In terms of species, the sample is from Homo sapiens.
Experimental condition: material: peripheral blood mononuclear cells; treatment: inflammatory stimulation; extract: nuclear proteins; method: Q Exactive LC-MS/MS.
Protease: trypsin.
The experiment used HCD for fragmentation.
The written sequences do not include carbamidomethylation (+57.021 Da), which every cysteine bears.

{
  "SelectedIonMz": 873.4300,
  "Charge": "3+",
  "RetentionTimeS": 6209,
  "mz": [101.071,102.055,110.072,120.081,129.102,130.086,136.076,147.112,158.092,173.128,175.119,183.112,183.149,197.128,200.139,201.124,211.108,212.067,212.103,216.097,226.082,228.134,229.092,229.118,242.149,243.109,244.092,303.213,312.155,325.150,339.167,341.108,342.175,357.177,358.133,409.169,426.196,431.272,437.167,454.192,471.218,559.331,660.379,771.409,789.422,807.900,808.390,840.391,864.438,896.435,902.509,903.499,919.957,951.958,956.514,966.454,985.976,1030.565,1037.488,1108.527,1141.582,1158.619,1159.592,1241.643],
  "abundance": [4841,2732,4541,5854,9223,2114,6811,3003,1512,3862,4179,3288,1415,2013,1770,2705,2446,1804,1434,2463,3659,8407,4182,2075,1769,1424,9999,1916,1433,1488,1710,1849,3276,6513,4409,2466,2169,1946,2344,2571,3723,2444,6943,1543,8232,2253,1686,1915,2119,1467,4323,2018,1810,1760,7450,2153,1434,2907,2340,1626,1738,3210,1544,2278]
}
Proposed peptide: INNEIDQLM(ox)NQMQQIETQQRK
Conf.: 60%
Other candidates: INNEIDQLMNQM(ox)QQIETQQRK [35%]
Protein: Structural maintenance of chromosomes protein 3 (SMC3, Q9UQE7)
Protein positions: 707-727
Taxon: Homo sapiens
Neutral mass: 2617.268 Da
What each peak is for the first candidate: 101.071: immonium Q | 102.055: immonium E | 129.102: y1-H2O | 130.086: y1-NH3 | 147.112: y1 | 200.139: a2 | 211.108: b2-NH3 | 228.134: b2 | 303.213: y2 | 325.150: b3-NH3 | 339.167: int(NEI-H2O) | 342.175: b3 | 357.177: int(NEI) | 358.133: int(NNE) | 431.272: y3 | 454.192: b4-NH3 | 471.218: b4 | 559.331: y4 | 660.379: y5 | 771.409: y6-H2O | 789.422: y6 | 896.435: y14(2+) | 902.509: y7 | 951.958: y15-NH3(2+) | 1030.565: y8 | 1141.582: y9-NH3 | 1158.619: y9